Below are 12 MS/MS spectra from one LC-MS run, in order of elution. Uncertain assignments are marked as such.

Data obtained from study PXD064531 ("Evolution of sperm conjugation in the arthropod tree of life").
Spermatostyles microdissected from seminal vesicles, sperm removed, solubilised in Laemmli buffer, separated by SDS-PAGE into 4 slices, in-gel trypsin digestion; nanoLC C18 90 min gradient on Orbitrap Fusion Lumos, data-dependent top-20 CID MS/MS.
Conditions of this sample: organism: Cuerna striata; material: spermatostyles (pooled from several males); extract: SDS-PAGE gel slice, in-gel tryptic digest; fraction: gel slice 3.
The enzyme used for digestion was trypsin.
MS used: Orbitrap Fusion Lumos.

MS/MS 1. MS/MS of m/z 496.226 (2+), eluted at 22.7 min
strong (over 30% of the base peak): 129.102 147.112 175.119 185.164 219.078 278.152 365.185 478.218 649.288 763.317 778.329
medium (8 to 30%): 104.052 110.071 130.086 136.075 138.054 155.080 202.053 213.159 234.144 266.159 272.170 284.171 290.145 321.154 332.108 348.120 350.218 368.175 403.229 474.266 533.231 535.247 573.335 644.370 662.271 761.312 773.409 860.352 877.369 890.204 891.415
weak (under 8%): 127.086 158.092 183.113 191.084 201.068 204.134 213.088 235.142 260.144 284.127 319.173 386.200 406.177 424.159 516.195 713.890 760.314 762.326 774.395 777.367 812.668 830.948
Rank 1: LNTEQDDR via the M+1 peak, probability 90%
Monoisotopic mass: 989.4414 Da; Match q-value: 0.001
Annotated peaks: y1-NH3 158.092; y1 175.119; y2 290.145; y4 533.231; y5 662.271; y6 763.317; y7 877.369

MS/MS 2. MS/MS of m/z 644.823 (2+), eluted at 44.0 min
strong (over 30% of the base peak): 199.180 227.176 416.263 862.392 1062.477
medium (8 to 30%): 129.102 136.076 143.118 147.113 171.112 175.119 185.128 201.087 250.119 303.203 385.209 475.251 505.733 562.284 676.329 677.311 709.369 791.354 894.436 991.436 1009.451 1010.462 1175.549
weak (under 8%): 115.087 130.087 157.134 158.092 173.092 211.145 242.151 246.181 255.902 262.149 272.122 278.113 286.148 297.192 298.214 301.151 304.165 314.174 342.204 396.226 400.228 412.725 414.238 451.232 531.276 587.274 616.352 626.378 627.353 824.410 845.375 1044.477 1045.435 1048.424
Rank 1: ILAEANN[+0.9840]SGDGVK, probability 75%; or ILAEAN[+0.9840]NSGDGVK, probability 25%
Annotated peaks under the best match: y1-H2O 129.102; y1-NH3 130.087; y1 147.113; internal LA-CO 157.134; internal AE-CO 173.092; internal LA 185.128; a2 199.180; internal AE 201.087; b2 227.176; y2 246.181; b3 298.214; y3 303.203; internal LAE 314.174; internal LAEA 385.209; y5 475.251; y6 562.284; y7 677.311; y8 791.354; y9 862.392; y10 991.436; y11-NH3 1045.435; y11 1062.477; y12 1175.549

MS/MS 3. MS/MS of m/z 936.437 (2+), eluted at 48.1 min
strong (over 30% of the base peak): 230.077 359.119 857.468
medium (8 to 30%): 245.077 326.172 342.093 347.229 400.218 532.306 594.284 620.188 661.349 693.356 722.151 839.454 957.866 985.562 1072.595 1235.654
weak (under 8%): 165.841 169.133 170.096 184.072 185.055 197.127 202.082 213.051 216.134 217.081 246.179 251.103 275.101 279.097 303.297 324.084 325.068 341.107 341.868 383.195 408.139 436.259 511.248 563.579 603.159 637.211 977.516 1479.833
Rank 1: NDEYDYSKPVEGQTVK, probability 99%
Monoisotopic mass: 1870.8585 Da; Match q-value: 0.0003
Annotated peaks: internal PV-CO 169.133; internal PV 197.127; a2 202.082; b2-NH3 213.051; internal SK 216.134; internal DE-CO 217.081; b2 230.077; internal DE 245.077; y2 246.179; internal YS 251.103; internal YD 279.097; internal PVE 326.172; b3-H2O 341.107; b3-NH3 342.093; y3 347.229; b3 359.119; internal DEY 408.139; internal PVEGQ 511.248; y5 532.306; b5-NH3 620.188; b5 637.211; y6 661.349; y8-H2O 839.454; y8 857.468; y9 985.562; y10 1072.595; y11 1235.654

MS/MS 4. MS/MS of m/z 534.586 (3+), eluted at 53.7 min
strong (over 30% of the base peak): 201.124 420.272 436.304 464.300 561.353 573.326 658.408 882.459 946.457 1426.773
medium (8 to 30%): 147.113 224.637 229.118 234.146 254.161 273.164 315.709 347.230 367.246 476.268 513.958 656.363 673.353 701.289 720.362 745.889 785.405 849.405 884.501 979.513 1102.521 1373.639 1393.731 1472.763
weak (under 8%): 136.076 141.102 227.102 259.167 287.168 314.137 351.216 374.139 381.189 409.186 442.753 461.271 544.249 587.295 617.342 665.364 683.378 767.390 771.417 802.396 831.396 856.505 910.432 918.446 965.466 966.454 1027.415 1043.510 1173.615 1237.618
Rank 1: DLAEAHYEPN[+0.9840]NISK, probability 85%; or DLAEAHYEPNN[+0.9840]ISK, probability 5%
Monoisotopic mass: 1600.7369 Da; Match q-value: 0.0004
Annotated peaks under the best match: Imm-Y 136.076; y1 147.113; a2 201.124; b2 229.118; y2 234.146; y3 347.230; y4 461.271; y6 673.353; y7 802.396; y8 965.466; y9 1102.521; y12 1373.639

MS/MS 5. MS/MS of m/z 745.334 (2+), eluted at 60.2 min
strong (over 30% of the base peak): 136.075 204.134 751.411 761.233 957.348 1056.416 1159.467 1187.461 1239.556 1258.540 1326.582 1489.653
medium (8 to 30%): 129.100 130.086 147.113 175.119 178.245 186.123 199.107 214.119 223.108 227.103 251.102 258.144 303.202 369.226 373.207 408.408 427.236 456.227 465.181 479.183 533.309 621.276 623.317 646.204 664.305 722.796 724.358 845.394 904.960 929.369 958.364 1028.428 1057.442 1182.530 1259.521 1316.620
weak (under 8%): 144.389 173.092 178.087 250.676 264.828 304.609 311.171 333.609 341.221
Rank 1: YSGGGSDDPVVMVGK and a sodium ion in place of a proton (+21.982 Da), position not fixed by the fragments, probability 90%
Annotated peaks: y1-H2O 129.100; y1-NH3 130.086; Imm-Y 136.075; y1 147.113; y2-H2O 186.123; y2 204.134; a2 223.108; b2 251.102; y3 303.202; internal PVVM 427.236; y5 533.309; b7 646.204; b8 761.233; b10 957.348; a11 1028.428; b11 1056.416; a12 1159.467; y12 1182.530; b12 1187.461; y13 1239.556; y14 1326.582; parent 1489.653

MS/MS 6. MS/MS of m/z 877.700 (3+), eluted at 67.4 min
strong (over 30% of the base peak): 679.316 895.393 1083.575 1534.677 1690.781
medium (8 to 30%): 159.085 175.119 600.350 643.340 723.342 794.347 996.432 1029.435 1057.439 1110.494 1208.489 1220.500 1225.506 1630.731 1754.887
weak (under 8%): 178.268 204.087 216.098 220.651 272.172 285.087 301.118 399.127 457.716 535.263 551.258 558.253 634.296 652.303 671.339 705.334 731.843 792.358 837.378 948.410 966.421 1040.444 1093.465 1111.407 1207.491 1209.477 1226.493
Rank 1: N[+0.9840]GAGLHTASSC[+57.0215]YWDNTTDGSC[+57.0215]TVR, probability 95%
Monoisotopic mass: 2630.0762 Da; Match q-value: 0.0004
Annotated peaks: y1 175.119; a3 216.098; b4 301.118; y4 535.263; b6 551.258; b7-H2O 634.296; b7 652.303; y6 679.316; b8-H2O 705.334; b8 723.342; b9-H2O 792.358; y7 794.347; y8 895.393; y9 996.432; a11 1029.435; b11 1057.439; y10-NH3 1093.465; y10 1110.494; y11-H2O 1207.491; y11-NH3 1208.489; b12 1220.500; y11 1225.506

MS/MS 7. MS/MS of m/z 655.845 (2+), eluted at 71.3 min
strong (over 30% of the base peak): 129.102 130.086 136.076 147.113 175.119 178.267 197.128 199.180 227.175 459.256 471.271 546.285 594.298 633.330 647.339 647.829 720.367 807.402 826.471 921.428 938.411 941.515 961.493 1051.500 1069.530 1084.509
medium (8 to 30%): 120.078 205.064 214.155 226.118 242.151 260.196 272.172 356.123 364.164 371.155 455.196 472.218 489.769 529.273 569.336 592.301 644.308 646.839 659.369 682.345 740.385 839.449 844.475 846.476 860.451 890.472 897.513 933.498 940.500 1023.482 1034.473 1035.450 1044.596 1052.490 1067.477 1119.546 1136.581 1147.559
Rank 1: QLETVESELIK, carrying a sodium ion in place of a proton (+21.982 Da) at an undetermined site, probability 90%
Annotated peaks: y1-H2O 129.102; y1-NH3 130.086; y1 147.113; a2 214.155; b2 242.151; y2 260.196; parent-H2O^2+ 646.839; parent-NH3^2+ 647.339; y6 740.385; y7 839.449; b8 938.411; y8 940.500; b9-NH3 1034.473; b9 1051.500; y9 1069.530; b10-NH3 1147.559

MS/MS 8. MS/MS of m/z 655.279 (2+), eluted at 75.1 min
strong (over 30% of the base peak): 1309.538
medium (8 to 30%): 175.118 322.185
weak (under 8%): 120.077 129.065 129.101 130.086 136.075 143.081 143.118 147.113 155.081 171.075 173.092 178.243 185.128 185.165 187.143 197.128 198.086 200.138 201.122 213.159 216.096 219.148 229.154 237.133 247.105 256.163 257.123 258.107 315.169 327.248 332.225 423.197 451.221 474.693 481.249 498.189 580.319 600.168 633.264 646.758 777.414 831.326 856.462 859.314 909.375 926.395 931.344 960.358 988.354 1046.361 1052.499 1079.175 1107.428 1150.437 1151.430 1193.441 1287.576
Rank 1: VFDNMTEEFR with a sodium ion in place of a proton (+21.982 Da); the site is not settled, probability 90%
Annotated peaks: Imm-F 120.077; y1 175.118; a2 219.148; y2 322.185; y3 451.221; b4 498.189; parent-NH3^2+ 646.758; a7 831.326; b7 859.314; y7-NH3 909.375; y7 926.395; a8 960.358; b8 988.354; y8-NH3 1046.361; y9-NH3 1193.441; parent 1309.538

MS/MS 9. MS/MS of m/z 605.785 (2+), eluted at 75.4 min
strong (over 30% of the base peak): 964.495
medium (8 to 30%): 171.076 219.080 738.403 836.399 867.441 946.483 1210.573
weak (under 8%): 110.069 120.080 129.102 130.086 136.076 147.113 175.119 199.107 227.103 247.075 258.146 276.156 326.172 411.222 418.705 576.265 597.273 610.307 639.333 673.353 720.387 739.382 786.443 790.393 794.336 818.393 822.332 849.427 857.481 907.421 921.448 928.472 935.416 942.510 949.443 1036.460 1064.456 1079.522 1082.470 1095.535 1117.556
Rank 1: none found

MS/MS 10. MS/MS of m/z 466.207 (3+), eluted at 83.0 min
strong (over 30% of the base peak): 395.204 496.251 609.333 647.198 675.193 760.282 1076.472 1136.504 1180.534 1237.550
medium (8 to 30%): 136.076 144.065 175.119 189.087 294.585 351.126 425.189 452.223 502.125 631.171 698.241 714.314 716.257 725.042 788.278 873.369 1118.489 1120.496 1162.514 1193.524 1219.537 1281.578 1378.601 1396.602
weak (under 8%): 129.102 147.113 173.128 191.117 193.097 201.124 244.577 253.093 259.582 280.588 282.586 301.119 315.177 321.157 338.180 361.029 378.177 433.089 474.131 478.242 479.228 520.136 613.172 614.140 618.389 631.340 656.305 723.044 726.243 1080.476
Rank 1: DTGAYELITGYR with a calcium ion in place of two protons (+37.947 Da) (unlocalised), probability 90%
Annotated peaks: Imm-Y 136.076; y1 175.119; a2 189.087; y2-NH3 321.157; y2 338.180; y3-NH3 378.177; y3 395.204; y4-H2O 478.242; y4-NH3 479.228; y4 496.251; y5 609.333; a6 647.198; b6 675.193; a7 760.282; b7 788.278; y10-H2O 1162.514; y10 1180.534; y11 1281.578; parent 1396.602

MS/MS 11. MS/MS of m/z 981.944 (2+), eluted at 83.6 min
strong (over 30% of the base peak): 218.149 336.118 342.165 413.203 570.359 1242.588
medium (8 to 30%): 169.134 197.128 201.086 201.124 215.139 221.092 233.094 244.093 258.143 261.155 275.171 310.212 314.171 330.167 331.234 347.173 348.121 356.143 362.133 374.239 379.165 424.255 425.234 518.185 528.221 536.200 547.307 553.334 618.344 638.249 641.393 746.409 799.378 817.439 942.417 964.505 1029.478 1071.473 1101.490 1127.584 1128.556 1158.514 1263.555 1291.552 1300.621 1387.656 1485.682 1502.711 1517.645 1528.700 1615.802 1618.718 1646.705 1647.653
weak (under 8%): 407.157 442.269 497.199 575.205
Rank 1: YGDAENAN[+0.9840]YFAQASELAK, probability 85%
Monoisotopic mass: 1961.8643 Da
Annotated peaks: y2-NH3 201.124; y2 218.149; b2 221.092; internal GDA 244.093; internal ELA 314.171; internal SEL 330.167; y3 331.234; b3 336.118; internal FAQ 347.173; b4 407.157; y4-H2O 442.269; internal AN[+0.9840]YF 497.199; b5-H2O 518.185; b5 536.200; y5 547.307; y6 618.344; y7 746.409; y8 817.439; y9 964.505; y10 1127.584; y11 1242.588

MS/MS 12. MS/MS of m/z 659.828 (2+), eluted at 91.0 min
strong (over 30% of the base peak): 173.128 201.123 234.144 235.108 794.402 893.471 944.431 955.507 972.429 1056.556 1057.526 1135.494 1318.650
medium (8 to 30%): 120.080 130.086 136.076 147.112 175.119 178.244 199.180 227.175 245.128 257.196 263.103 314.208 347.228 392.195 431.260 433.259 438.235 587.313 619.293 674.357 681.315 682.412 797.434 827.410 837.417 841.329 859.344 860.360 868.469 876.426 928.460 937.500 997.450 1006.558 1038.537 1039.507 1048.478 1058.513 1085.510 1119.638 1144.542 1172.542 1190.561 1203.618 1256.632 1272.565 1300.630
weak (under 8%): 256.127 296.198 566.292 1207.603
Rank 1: DFTSADLSILSK with a sodium ion in place of a proton (+21.982 Da) (unlocalised), probability 90%
Annotated peaks: Imm-F 120.080; y1-NH3 130.086; y1 147.112; y2 234.144; a2 235.108; b2 263.103; internal LSI-H2O 296.198; internal LSI 314.208; y3 347.228; y7 797.434; b8-H2O 841.329; b8 859.344; y8 868.469; y9-H2O 937.500; a9 944.431; y9 955.507; b9 972.429; y10-H2O 1038.537; y10 1056.556; b10 1085.510; a11 1144.542; b11 1172.542; y11 1203.618; parent 1318.650